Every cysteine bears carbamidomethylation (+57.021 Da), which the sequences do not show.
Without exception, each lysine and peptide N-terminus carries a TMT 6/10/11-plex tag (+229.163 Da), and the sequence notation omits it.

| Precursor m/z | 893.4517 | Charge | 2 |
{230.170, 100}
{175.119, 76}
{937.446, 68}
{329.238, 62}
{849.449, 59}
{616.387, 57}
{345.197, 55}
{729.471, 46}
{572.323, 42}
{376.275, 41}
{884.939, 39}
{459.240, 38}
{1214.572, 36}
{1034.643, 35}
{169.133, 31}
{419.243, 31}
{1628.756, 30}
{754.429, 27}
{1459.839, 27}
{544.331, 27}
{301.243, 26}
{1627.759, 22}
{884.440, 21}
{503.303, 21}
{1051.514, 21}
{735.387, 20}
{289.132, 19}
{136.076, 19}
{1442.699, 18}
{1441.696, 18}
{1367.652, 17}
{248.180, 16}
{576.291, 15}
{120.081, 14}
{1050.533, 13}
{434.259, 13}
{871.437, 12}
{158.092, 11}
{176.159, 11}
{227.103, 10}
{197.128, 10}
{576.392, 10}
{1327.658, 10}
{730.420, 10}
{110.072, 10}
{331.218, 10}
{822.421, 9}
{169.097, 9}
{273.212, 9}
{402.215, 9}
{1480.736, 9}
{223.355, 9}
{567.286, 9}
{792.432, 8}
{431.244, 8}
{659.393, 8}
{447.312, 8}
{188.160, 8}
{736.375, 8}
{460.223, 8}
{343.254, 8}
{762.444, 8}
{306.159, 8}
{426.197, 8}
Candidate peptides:
- DNIYSDITSELMR (99%)
Modified residues: only the fixed ones | Theoretical neutral mass: 1784.8818 Da | Explained intensity: 54% | Neutral mass: 1784.889 Da
Annotated peaks:
- 136.08: immonium Y
- 158.09: y1-NH3
- 175.12: y1
- 230.17: intact tag
- 289.13: y2-NH3
- 306.16: y2
- 345.20: b1
- 402.22: y3-NH3
- 419.24: y3
- 431.24: a2
- 459.24: b2
- 544.33: a3
- 572.32: b3
- 735.39: b4
- 822.42: b5
- 849.45: y7
- 884.44: prec-H2O++
- 884.94: prec-NH3++
- 937.45: b6
- 1050.53: b7
- 1051.51: y9
- 1214.57: y10
- 1327.66: y11
- 1367.65: b10
- 1441.70: y12
- 1442.70: y12 iso1
- 1480.74: b11

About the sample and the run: Species of origin: Oceanidesulfovibrio marinus. Conditions of this sample: run type: fraction series; strain: CS1; material: cells. Digestion was done with trypsin. Acquired on Q Exactive Plus with HCD.